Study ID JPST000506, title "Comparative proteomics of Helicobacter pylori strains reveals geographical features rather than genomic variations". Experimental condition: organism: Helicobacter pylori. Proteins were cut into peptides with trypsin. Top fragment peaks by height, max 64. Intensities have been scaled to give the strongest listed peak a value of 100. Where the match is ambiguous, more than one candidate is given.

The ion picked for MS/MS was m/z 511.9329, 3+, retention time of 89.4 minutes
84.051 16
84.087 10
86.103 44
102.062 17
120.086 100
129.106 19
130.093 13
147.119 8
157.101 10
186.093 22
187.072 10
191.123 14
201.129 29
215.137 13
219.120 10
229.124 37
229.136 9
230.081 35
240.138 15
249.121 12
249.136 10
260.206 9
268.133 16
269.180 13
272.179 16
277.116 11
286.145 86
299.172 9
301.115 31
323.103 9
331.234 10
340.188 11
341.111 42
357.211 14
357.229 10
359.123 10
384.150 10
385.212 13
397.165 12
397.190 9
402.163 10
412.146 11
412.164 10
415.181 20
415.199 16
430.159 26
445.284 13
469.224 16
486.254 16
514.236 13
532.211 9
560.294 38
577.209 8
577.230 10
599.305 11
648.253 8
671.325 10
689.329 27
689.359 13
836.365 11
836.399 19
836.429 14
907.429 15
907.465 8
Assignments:
120.086 → immonium F
129.106 → y1-18
130.093 → y1-17
147.119 → y1
201.129 → a2
229.124 → b2
260.206 → y2
268.133 → b3-18
286.145 → b3
299.172 → internal NAI
301.115 → internal DNA
331.234 → y3
341.111 → internal EDN-18
359.123 → internal EDN
385.212 → b4
430.159 → internal EDNA
445.284 → y4
560.294 → y5
671.325 → y6-18
689.359 → y6
836.429 → y7
907.465 → y8
Peptide candidates:
- VEGVEIAFEDNAIK | 0.99
PTMs: none | Chemical formula: C68H108N16O24 | Mass error: +3.0 ppm | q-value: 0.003 | Taxon: Helicobacter pylori | Stretches of unproven order: V1-E2, E5-I6